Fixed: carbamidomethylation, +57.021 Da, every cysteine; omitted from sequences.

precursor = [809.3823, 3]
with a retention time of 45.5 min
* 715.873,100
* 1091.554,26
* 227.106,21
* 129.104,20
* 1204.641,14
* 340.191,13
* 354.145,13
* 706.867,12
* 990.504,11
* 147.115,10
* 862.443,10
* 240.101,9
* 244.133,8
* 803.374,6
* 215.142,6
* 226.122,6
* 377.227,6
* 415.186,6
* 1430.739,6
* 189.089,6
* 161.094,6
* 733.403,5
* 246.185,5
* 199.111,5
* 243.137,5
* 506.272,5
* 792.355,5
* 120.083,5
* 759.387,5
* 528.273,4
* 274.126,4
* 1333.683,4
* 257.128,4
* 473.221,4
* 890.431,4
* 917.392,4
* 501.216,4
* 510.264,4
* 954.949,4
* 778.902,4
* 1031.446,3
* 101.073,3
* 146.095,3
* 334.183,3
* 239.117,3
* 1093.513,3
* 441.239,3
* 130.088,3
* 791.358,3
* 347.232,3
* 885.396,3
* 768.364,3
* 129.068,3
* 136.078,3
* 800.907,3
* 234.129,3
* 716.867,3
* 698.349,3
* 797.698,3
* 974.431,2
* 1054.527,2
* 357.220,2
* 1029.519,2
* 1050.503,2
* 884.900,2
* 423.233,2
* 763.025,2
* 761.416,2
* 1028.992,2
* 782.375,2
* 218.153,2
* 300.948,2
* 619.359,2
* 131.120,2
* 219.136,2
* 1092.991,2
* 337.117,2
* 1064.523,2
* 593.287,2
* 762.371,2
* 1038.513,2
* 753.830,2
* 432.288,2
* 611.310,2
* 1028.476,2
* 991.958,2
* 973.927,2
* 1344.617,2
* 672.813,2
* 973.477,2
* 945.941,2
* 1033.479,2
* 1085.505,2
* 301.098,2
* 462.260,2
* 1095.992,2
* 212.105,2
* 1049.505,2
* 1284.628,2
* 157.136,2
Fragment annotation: 219.136: y2 +LS, 347.232: y3 +K, 462.260: y4 +D, 761.416: y7 +GEI, 1038.513: y9 +NY, 890.431: y15^2, 954.949: y16^2 +E, 1028.476: y17^2 +F, 1085.505: y18^2 +N, 257.128: b2 +QQ, 945.941: y16-H2O^2, 239.117: b2-H2O, 240.101: b2-NH3, 354.145: b3-NH3, 501.216: b4-NH3, 917.392: b15-H2O^2, 973.927: b16-H2O^2, 974.431: b16-NH3^2, 1031.446: b17-H2O^2, 1095.992: b18-NH3^2, 101.073: a1, 803.374: precursor-H2O^3, 120.083: F immonium, 136.078: Y immonium
Candidate sequences:
- QQNFENM[+15.9949]ELTHNYGEIDKLS 90%
Elemental formula: C103H156N28O38S
Precursor mass error: +16.3 ppm
Bonds covered: 9 of 19
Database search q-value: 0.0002
Source protein: Putative tRNA (cytidine(34)-2'-O)-methyltransferase (trmL, A0AAW9JU28)
Measured neutral mass: 2425.125 Da
Stretches of unproven order: N6-H11, N12-Y13, G14-I16, L19-S20

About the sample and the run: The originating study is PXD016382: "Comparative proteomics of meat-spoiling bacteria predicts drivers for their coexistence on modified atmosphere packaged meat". The sample: material: bacterial cells; medium: meat simulation medium; time: exponential growth phase. The sample was digested using trypsin. Instrument: Q Exactive HF-X, HCD.